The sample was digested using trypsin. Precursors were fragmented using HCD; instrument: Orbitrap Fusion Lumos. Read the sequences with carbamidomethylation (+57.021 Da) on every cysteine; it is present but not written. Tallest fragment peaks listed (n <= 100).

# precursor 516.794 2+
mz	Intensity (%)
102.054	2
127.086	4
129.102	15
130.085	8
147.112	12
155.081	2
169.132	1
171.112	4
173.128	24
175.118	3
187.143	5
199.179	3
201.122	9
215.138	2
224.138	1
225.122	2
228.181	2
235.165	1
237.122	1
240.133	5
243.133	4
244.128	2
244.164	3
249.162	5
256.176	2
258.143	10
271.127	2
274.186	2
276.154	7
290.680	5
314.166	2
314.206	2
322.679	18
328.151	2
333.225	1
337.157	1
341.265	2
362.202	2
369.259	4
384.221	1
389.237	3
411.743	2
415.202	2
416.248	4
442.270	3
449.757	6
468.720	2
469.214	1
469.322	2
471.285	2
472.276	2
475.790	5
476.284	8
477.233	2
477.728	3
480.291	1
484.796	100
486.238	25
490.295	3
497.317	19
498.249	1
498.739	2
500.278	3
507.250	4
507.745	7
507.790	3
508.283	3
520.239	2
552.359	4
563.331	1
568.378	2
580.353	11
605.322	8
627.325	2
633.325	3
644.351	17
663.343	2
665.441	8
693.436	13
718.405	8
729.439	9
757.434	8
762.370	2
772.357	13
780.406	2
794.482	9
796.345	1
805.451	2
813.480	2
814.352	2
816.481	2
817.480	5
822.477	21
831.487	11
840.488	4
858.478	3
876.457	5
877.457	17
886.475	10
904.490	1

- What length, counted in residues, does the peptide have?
  The peptide has 8 residues.

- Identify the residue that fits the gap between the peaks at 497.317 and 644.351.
  Taking the difference yields 147.034, in agreement with methionine (M) with oxidation, residue mass 147.035.

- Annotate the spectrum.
  parent-CH4SO++ (484.796), b7-CH4SO (822.477), b4 (497.317), b5++ (322.679), b5 (644.351), y1-H2O (129.102), b6-CH4SO (693.436), y1 (147.112), b5-CH4SO (580.353), y2-H2O (258.143), b7 (886.475), a6 (729.439), b6 (757.434), y1-NH3 (130.085), y2 (276.154), b4++ (249.162), b3 (369.259), parent-NH3++ (508.283), y7-H2O (858.478), y3 (389.237), parent-H2O++ (507.790), a4 (469.322), b5-NH3++ (314.166), y4-CH4SO (472.276), a3 (341.265), imm. E (102.054), a2 (228.181), b5-NH3 (627.325), b2 (256.176), b4-NH3 (480.291)

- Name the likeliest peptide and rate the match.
  - RVLQM(ox)LEK | near certain

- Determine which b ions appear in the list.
  b2, b3, b4, b5, b6 and b7.

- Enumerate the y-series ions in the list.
  y1, y2 and y3.

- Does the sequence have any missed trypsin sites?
  Cleavage did not occur after R1; the total is 1.